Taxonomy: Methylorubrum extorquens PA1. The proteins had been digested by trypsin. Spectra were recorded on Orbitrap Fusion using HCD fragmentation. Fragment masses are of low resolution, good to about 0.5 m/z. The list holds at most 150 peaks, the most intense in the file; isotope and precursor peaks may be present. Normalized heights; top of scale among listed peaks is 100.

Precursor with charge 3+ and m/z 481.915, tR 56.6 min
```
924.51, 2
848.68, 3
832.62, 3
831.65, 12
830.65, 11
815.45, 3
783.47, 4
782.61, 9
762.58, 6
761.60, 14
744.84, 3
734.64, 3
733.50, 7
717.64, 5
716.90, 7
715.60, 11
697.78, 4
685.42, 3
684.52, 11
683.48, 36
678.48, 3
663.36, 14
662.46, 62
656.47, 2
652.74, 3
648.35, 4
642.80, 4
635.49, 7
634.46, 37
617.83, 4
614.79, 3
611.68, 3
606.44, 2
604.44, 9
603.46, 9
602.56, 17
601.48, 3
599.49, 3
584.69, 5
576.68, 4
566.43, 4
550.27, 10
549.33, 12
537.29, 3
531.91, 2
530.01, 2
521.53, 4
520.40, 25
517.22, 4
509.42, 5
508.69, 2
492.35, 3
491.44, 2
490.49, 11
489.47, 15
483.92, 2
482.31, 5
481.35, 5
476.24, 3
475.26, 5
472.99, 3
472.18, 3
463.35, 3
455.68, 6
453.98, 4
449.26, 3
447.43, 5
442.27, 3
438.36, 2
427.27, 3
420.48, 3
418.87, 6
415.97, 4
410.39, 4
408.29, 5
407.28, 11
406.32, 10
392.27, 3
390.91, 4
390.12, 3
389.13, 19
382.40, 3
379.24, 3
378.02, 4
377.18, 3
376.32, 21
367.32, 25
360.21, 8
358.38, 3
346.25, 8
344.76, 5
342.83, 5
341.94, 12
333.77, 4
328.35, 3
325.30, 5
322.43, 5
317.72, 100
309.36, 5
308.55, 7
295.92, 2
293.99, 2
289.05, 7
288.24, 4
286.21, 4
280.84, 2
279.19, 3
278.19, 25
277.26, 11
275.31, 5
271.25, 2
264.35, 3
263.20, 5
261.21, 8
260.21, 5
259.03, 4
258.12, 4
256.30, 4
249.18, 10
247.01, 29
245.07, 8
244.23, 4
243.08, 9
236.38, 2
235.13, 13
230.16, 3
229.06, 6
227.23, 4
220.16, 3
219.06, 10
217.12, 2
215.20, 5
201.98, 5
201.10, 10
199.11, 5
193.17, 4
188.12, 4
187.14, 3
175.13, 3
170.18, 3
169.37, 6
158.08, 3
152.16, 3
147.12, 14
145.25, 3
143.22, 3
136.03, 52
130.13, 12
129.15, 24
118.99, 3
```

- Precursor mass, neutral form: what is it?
  Using (m/z − 1.00728) × 3, the mass is 1442.723 Da.

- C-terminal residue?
  Lysine [K].

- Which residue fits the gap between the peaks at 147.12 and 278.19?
  The residue matching the gap of 131.07 is methionine (M), residue mass 131.04.

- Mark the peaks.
  y1 147.12; y2 278.19; y3 407.28; y4 520.40; y5 683.48; y6 782.61; b4 492.35; b5 549.33; b6 662.46; b7 761.60; b8 924.51; y1-H2O 129.15; Imm-Y 136.03; y4+i 521.53; b6+i 663.36; y5+i 684.52; b7+i 762.58; y6+i 783.47

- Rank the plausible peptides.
  GYRDGIVYLEMK, very strong, 99%